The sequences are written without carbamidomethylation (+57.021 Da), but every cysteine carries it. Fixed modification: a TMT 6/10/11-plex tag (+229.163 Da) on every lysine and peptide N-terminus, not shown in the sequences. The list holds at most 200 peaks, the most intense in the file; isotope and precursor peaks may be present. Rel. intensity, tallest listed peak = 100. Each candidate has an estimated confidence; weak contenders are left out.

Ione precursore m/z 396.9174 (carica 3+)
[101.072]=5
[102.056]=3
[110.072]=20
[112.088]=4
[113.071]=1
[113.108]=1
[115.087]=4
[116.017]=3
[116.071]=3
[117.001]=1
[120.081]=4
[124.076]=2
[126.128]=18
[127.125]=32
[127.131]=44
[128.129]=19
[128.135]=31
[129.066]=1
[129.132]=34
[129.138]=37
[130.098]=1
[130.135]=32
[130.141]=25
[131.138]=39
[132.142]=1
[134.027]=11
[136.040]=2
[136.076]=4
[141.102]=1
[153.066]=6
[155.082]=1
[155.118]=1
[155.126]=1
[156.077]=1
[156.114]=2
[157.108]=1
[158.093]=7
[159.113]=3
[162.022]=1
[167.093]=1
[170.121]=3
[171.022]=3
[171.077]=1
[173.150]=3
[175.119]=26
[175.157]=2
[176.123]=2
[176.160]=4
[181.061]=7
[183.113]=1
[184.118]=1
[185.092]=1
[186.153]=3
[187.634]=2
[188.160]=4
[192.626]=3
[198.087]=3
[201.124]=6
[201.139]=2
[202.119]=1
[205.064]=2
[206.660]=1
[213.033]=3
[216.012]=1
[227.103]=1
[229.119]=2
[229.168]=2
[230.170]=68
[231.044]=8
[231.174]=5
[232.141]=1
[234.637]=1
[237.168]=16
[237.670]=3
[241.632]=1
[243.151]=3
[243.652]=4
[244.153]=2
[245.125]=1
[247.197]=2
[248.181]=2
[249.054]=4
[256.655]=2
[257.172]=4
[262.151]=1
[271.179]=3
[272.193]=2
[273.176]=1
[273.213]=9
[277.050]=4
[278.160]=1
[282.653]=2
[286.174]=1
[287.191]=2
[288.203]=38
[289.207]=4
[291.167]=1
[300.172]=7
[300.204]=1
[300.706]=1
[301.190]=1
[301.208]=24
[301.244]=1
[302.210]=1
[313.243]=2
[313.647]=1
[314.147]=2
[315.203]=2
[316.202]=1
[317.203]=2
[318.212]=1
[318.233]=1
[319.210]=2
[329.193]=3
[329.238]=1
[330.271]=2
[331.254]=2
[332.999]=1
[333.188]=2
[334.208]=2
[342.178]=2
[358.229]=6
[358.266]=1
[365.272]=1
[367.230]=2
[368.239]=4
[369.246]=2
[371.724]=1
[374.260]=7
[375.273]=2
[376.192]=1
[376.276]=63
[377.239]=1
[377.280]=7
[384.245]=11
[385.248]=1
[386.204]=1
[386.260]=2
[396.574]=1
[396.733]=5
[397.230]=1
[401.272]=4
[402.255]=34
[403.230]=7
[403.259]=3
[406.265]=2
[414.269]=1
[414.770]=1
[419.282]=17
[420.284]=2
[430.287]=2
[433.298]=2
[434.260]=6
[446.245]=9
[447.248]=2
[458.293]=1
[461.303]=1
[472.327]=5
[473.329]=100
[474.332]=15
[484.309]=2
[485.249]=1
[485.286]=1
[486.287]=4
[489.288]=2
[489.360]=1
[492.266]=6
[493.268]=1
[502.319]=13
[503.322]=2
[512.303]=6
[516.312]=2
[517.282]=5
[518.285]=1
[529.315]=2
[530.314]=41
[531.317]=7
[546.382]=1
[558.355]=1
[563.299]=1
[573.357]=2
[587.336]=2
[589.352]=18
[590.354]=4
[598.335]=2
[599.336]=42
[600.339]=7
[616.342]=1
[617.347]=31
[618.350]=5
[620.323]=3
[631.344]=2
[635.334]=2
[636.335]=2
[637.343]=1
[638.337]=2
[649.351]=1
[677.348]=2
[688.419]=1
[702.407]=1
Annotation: 376.28 = y1, 473.33 = y2, 237.17 = y2++, 301.21 = b1, 402.26 = b2, 530.31 = b3, 617.35 = b4, 358.27 = y1-H2O, 384.25 = b2-H2O, 512.30 = b3-H2O, 599.34 = b4-H2O, 273.21 = a1, 374.26 = a2, 502.32 = a3, 589.35 = a4, 101.07 = immonium Q, 230.17 = intact tag, 126.13 = tag reporter, 127.13 = tag reporter, 127.13 = tag reporter, 128.13 = tag reporter, 128.14 = tag reporter, 129.13 = tag reporter, 129.14 = tag reporter, 130.14 = tag reporter, 130.14 = tag reporter, 131.14 = tag reporter, 132.14 = tag reporter 13C, 231.17 = intact tag 13C, 237.67 = y2++ 13C, 302.21 = b1 13C, 377.28 = y1 13C, 385.25 = b2-H2O 13C, 403.26 = b2 13C, 474.33 = y2 13C, 503.32 = a3 13C, 531.32 = b3 13C, 590.35 = a4 13C, 600.34 = b4-H2O 13C, 618.35 = b4 13C
Match: ATQSVPK, probability 95%
Modifications: only the fixed ones
Calculated monoisotopic mass: 1187.7280 Da
Precursor error: +2.0 ppm
Matched intensity: 65%
Bonds covered: 6 of 6
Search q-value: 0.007
Protein match: GrpE protein homolog 1, mitochondrial (Grpel1, Q99LP6)
Location: 121-127
Measured neutral mass: 1187.730 Da

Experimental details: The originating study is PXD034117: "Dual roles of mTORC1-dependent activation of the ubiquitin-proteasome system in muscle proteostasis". Organism: Mus musculus. The sample: material: skeletal muscle. The protein sample was treated with trypsin for digestion. The mass spectrometer was Q Exactive HF.